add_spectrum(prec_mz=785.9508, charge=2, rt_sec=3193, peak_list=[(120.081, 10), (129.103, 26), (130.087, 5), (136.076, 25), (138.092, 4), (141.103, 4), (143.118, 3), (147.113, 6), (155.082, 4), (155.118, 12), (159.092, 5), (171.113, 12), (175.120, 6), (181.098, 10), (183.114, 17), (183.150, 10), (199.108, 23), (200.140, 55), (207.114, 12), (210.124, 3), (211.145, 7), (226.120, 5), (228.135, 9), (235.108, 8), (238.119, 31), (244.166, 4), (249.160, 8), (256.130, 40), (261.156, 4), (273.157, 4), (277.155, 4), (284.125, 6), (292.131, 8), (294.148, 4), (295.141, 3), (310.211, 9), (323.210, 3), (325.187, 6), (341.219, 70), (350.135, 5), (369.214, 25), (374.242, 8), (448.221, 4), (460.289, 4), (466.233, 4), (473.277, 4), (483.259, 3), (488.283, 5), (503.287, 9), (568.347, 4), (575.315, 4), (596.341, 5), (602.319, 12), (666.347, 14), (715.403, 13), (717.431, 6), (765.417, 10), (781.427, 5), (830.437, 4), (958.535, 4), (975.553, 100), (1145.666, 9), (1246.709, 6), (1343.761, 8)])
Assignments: 147.11: y1, 261.16: y2, 374.24: y3, 503.29: y4, 666.35: y5, 765.42: y6, 975.55: y8, 488.28: y8(2+), 1145.67: y10, 1246.71: y11, 1343.76: y12, 228.14: b2, 325.19: b3, 483.26: b5, 596.34: b6, 129.10: y1-18, 130.09: y1-17, 958.54: y8-17, 210.12: b2-18, 466.23: b5-17, 200.14: a2, 568.35: a6, 238.12: int. PTG-18, 256.13: int. PTG, 310.21: int. PIV, 369.21: int. LPTG, 473.28: int. PIVY, 602.32: int. PIVYE, 715.40: int. PIVYEL, 136.08: imm Y
Leading candidate: NLPTGIPIVYELNK
Estimated probability: 99%
Chemical formula: C73H119N17O21 | Error: +6.6 ppm | Share of listed intensity explained: 61% | Protein: Phosphoglycerate mutase 2 (PGAM2, P15259) | Taxon: Homo sapiens

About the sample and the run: The analysed material came from Homo sapiens. Fragmented by HCD.